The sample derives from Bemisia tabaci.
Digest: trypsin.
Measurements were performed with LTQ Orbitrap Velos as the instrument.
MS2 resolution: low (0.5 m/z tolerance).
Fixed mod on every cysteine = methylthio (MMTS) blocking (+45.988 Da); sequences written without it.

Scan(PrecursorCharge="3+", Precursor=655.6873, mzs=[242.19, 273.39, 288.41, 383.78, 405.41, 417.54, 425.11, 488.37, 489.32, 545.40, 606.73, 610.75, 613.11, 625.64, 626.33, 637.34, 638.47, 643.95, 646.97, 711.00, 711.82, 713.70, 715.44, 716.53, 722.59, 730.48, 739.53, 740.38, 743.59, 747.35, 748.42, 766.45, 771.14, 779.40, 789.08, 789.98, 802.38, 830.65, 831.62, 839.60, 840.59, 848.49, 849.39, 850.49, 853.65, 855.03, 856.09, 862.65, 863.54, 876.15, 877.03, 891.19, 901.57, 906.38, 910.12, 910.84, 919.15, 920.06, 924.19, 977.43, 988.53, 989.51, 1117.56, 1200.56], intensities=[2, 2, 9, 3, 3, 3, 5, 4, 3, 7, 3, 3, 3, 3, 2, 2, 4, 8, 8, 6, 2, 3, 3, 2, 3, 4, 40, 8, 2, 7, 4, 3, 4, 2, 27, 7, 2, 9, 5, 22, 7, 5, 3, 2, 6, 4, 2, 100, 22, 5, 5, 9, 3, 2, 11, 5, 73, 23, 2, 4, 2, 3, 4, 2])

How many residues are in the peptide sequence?
The peptide is 17 residues long.

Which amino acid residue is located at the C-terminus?
The residue is arginine (R).

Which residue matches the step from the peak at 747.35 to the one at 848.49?
A residue mass of 101.05, that of threonine (T), matches the observed gap of 101.14.

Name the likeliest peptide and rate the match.
KLFVGGLSWETSDKELR
Est. probability: 0.99
Alternative assignments: none

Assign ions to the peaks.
{"862.65": "y15 2+", "919.15": "y16 2+", "739.53": "y13 2+", "789.08": "y14 2+", "839.60": "b15 2+", "910.12": "y16-H2O 2+", "288.41": "y2", "830.65": "b15-H2O 2+", "747.35": "y6", "848.49": "y7", "1117.56": "b10", "488.37": "b4", "748.42": "y6 13C", "715.44": "b7", "849.39": "y7 13C", "988.53": "b9", "242.19": "b2"}

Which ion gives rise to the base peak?
The m/z 862.65 peak is y15 2+, meaning the last 15 residues (FVGGLSWETSDKELR), charge 2+.

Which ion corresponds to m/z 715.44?
That peak, m/z 715.44, is b7: the first 7 residues (KLFVGGL), charge 1+.